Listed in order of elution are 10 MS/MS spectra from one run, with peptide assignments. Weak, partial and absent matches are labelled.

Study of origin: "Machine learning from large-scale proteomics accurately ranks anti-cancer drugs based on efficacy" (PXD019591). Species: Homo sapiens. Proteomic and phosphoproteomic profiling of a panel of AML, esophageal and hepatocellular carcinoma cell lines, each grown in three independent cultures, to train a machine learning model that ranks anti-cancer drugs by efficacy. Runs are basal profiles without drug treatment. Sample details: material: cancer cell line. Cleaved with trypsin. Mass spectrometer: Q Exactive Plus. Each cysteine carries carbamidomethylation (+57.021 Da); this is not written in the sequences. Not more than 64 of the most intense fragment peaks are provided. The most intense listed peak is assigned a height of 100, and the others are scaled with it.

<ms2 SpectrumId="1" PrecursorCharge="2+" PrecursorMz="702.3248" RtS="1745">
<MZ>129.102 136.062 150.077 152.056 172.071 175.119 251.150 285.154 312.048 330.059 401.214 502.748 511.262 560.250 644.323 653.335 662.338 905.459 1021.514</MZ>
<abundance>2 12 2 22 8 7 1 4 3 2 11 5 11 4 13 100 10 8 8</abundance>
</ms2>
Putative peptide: NGLPGSRPGS[Phospho]PER
P(correct): 75%
Runners-up: NGLPGS[Phospho]RPGSPER (prob. 10%)
Ion assignments for the first candidate: y_1 175.12 | y_3 401.21 | y_10^2+ 560.25 | b_2 172.07 | b_3 285.15 | y_10-98 1021.51 | y_10-98^2+ 511.26 | b_10-98 905.46 | prec-98^2+ 653.34

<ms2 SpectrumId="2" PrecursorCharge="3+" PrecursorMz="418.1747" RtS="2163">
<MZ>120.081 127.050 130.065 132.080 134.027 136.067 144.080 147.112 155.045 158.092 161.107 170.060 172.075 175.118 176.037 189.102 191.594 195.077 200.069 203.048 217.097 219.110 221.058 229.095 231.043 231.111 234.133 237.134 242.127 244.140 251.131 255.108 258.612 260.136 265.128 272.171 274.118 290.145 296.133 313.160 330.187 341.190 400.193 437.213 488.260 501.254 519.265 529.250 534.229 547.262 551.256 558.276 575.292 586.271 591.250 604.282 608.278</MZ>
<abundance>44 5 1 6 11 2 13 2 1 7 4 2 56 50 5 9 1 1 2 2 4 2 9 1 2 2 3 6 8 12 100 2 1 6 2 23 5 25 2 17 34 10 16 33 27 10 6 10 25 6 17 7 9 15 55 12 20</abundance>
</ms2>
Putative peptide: RSS[Phospho]SFGNFDR
P(correct): 60%
Runners-up: RSSS[Phospho]FGNFDR (prob. 35%)
Ion assignments for the first candidate: y_1 175.12 | y_2 290.15 | y_3 437.21 | y_3^2+ 219.11 | y_4 551.26 | y_5 608.28 | b_2 244.14 | y_1-17 158.09 | y_4-17 534.23 | y_5-17 591.25 | y_5-17^2+ 296.13 | b_3-98 313.16 | b_4-98 400.19 | b_5-98 547.26 | b_6-98 604.28 | imm F 120.08

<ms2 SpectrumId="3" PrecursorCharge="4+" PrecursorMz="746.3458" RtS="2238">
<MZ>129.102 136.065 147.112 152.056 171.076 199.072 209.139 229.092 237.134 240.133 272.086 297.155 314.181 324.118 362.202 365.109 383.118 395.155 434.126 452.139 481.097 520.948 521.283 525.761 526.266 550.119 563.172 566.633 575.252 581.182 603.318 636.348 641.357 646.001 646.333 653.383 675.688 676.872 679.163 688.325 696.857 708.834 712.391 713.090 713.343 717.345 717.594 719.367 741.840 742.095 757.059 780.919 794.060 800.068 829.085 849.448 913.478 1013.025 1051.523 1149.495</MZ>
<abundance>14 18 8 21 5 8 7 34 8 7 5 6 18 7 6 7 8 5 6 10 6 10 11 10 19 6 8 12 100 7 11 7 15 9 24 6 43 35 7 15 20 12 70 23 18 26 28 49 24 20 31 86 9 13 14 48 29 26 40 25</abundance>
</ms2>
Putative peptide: QSS[Phospho]DSELMAQQHHAASAGLASAAGPARPR
P(correct): 45%
Runners-up: QS[Phospho]SDSELMAQQHHAASAGLASAAGPARPR (prob. 25%); QSSDS[Phospho]ELMAQQHHAASAGLASAAGPARPR (prob. 20%)
Ion assignments for the first candidate: y_6 653.38 | y_14^2+ 641.36 | y_15^2+ 676.87 | y_16^2+ 712.39 | y_17^2+ 780.92 | y_17^3+ 520.95 | y_18^2+ 849.45 | y_18^3+ 566.63 | y_19^2+ 913.48 | y_21^2+ 1013.03 | y_21^3+ 675.69 | y_22^3+ 719.37 | y_23^3+ 757.06 | y_24^3+ 800.07 | y_25^3+ 829.09 | y_6-17 636.35 | b_2-17 199.07 | b_4-17 481.10 | prec-18^4+ 741.84 | prec-17^4+ 742.10 | internal AAGP 297.16 | y_17^3+ 13C 521.28

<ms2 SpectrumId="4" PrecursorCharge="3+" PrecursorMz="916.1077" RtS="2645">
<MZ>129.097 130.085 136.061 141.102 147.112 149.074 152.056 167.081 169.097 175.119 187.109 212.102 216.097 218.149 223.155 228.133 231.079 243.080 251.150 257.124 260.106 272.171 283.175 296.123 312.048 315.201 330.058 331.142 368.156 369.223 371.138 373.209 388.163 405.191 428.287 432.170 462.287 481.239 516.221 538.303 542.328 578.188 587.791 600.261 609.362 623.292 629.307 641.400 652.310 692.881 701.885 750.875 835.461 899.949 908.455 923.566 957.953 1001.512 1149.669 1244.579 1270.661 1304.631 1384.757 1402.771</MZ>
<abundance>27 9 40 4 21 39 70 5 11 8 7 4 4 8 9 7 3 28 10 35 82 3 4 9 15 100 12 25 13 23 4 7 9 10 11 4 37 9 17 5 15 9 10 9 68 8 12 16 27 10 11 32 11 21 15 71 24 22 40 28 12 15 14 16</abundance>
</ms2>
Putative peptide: MQAGQISVQSSEPSS[Phospho]PEPGKVNIPAK
P(correct): 75%
Runners-up: MQAGQISVQSSEPS[Phospho]SPEPGKVNIPAK (prob. 20%)
Ion assignments for the first candidate: y_1 147.11 | y_2 218.15 | y_3 315.20 | y_4 428.29 | y_5 542.33 | y_6 641.40 | y_9 923.57 | y_9^2+ 462.29 | y_11 1149.67 | y_14^2+ 750.88 | b_2 260.11 | b_3 331.14 | b_4 388.16 | b_5 516.22 | b_6 629.31 | y_1-17 130.09 | y_14-98 1402.77 | y_14-98^2+ 701.89 | b_2-17 243.08 | b_4-17 371.14 | internal PA-28 141.10 | internal PA 169.10 | internal SV 187.11 | internal QS 216.10 | internal VQ 228.13 | internal QAG 257.12 | internal PGK 283.18 | internal QSSE 432.17 | internal PSS[Phospho]PE 578.19

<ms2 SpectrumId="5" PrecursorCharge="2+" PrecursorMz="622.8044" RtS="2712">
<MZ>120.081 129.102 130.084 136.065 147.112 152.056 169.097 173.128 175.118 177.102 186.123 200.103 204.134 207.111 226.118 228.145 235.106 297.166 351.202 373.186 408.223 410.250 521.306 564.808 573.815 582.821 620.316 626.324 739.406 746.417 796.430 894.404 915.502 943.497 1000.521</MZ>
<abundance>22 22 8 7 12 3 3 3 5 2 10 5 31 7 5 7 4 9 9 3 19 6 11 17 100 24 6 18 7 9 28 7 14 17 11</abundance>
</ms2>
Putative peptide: RAS[Phospho]LSEIGFGK
P(correct): 90%
Runners-up: RASLS[Phospho]EIGFGK (prob. 5%)
Ion assignments for the first candidate: y_1 147.11 | y_2 204.13 | y_3 351.20 | y_4 408.22 | y_5 521.31 | b_2 228.15 | b_8 894.40 | y_1-18 129.10 | y_1-17 130.08 | y_2-18 186.12 | b_3-98 297.17 | b_4-98 410.25 | b_6-98 626.32 | b_7-98 739.41 | b_8-98 796.43 | b_9-98 943.50 | b_10-98 1000.52 | prec-98^2+ 573.82 | imm F 120.08

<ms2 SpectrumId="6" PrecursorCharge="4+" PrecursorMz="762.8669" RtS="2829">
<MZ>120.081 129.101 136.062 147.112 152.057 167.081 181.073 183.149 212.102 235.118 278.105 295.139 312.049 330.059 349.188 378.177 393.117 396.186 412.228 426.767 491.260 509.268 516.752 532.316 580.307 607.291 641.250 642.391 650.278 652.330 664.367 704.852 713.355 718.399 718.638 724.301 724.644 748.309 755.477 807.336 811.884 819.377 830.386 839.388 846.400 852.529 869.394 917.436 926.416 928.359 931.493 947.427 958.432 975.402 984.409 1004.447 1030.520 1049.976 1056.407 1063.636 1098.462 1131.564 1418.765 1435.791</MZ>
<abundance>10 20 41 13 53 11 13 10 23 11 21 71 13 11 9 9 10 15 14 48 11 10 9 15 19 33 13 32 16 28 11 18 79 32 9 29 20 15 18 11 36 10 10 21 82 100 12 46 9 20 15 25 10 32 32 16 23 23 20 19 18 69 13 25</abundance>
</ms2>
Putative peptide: S[Phospho]RSVMTGEQMAAFHPSSTPNPLERPIK
P(correct): 50%
Runners-up: SRS[Phospho]VMTGEQMAAFHPSSTPNPLERPIK (prob. 40%)
Ion assignments for the first candidate: y_1 147.11 | y_5 642.39 | y_6 755.48 | y_7 852.53 | y_7^2+ 426.77 | y_9 1063.64 | y_9^2+ 532.32 | y_13 1435.79 | y_13^2+ 718.40 | y_17^2+ 931.49 | b_5 641.25 | b_8 928.36 | b_9 1056.41 | b_14^2+ 807.34 | y_1-18 129.10 | y_13-17 1418.77 | b_4-98 412.23 | b_8-98 830.39 | b_9-98 958.43 | b_18-18^2+ 984.41 | b_20-98^2+ 1049.98 | imm F 120.08

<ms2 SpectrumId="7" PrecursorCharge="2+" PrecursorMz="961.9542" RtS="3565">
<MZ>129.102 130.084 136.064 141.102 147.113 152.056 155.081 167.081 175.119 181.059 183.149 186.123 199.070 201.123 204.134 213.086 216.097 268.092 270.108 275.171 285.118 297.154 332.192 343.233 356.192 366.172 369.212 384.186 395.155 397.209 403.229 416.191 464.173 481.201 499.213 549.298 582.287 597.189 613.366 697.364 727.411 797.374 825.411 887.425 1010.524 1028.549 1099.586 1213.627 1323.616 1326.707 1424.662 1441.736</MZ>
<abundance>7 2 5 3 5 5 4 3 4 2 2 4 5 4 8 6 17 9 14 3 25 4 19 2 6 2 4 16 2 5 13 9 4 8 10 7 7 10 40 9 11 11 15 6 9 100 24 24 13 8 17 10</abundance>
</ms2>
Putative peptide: SQS[Phospho]VDINAPGFNPLAGAGK
P(correct): 99%
Ion assignments: y_1 147.11 | y_2 204.13 | y_3 275.17 | y_4 332.19 | y_5 403.23 | y_7 613.37 | y_8 727.41 | y_11 1028.55 | y_12 1099.59 | y_13 1213.63 | y_14 1326.71 | y_15 1441.74 | b_2 216.10 | b_5 597.19 | y_1-18 129.10 | y_1-17 130.08 | y_2-18 186.12 | b_2-17 199.07 | b_3-98 285.12 | b_4-98 384.19 | b_5-98 499.21 | b_8-98 797.37 | internal PG 155.08 | internal PGFN 416.19

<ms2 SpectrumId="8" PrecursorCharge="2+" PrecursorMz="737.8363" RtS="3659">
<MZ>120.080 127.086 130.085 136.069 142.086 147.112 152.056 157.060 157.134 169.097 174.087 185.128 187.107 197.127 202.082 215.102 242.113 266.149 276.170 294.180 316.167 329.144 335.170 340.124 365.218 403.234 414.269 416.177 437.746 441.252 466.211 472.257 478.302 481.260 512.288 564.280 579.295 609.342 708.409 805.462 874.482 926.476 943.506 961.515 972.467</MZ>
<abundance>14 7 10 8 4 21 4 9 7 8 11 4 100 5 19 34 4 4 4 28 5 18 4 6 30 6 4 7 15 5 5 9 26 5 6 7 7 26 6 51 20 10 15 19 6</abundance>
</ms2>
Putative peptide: DVNSSS[Phospho]PVMLAFK
P(correct): 99%
Ion assignments: y_1 147.11 | y_2 294.18 | y_3 365.22 | y_4 478.30 | y_5 609.34 | y_6 708.41 | y_7 805.46 | y_7^2+ 403.23 | y_8 972.47 | b_2 215.10 | b_3 329.14 | b_4 416.18 | y_1-17 130.09 | y_2-18 276.17 | y_8-98 874.48 | y_8-98^2+ 437.75 | y_9-98 961.52 | y_9-98^2+ 481.26 | a_2 187.11 | internal LA-28 157.13 | internal NS-28 174.09 | internal LA 185.13 | internal PV 197.13 | internal NS 202.08 | internal MLA 316.17 | internal PVML 441.25 | internal PVMLA 512.29 | imm F 120.08

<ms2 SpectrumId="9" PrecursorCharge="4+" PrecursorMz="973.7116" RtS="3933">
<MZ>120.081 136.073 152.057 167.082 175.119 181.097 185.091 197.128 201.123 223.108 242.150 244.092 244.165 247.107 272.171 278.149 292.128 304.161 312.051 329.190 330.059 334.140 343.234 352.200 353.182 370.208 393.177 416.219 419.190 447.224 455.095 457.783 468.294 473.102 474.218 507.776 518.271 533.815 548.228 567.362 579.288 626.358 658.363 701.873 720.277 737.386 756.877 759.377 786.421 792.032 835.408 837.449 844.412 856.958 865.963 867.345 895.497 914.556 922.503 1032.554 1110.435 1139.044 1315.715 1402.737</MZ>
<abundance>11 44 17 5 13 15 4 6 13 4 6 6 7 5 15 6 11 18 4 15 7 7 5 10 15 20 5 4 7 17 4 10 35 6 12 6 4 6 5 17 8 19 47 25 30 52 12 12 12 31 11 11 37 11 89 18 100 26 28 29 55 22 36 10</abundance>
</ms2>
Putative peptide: QIQPSPPWSYDQSY[Phospho]QYLGSIASPSVHPATPISPGR
P(correct): 25%
Runners-up: QIQPSPPWSY[Phospho]DQSYQYLGSIASPSVHPATPISPGR (prob. 25%); QIQPS[Phospho]PPWSYDQSYQYLGSIASPSVHPATPISPGR (prob. 20%); QIQPSPPWSYDQSYQY[Phospho]LGSIASPSVHPATPISPGR (prob. 10%)
Ion assignments for the first candidate: y_1 175.12 | y_3 329.19 | y_4 416.22 | y_6 626.36 | y_9 895.50 | y_10 1032.55 | y_13 1315.72 | y_13^2+ 658.36 | y_14 1402.74 | y_14^2+ 701.87 | y_15^2+ 737.39 | y_17^2+ 837.45 | y_18^2+ 865.96 | y_19^2+ 922.50 | b_2 242.15 | b_3 370.21 | y_10-18^2+ 507.78 | y_18-18^2+ 856.96 | b_3-18 352.20 | b_3-17 353.18 | internal PS-18 167.08 | internal PS 185.09 | internal SI 201.12 | internal DQ 244.09 | internal QY 292.13 | internal PSVHP 518.27 | imm Y 136.07

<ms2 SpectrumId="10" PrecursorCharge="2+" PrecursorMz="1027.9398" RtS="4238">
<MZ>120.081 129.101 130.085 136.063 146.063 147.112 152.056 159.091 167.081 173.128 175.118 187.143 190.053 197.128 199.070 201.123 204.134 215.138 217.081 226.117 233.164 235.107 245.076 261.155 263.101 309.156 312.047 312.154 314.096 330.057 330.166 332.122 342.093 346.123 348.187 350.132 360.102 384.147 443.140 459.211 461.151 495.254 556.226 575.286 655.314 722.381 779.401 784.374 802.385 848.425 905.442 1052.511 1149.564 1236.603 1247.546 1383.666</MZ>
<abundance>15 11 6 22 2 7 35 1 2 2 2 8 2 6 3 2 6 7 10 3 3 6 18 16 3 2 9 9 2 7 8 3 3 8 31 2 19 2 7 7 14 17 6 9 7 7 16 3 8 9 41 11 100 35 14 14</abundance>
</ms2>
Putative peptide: LTDEDFSPFGS[Phospho]GGGLFSGGK
P(correct): 99%
Ion assignments: y_1 147.11 | y_2 204.13 | y_3 261.16 | y_4 348.19 | y_5 495.25 | y_8 722.38 | y_9 779.40 | y_13 1247.55 | b_2 215.14 | b_3 330.17 | b_4 459.21 | y_1-18 129.10 | y_1-17 130.09 | y_10-98 848.43 | y_11-98 905.44 | y_12-98 1052.51 | y_13-98 1149.56 | y_13-98^2+ 575.29 | y_14-98 1236.60 | y_15-98 1383.67 | b_2-18 197.13 | b_3-18 312.15 | b_5-18 556.23 | a_2 187.14 | internal TD-18 199.07 | internal TD 217.08 | internal FS 235.11 | internal DE 245.08 | internal DF 263.10 | internal DFS-18 332.12 | internal DED-18 342.09 | internal TDE 346.12 | internal DFS 350.13 | internal DED 360.10 | internal TDED 461.15 | imm F 120.08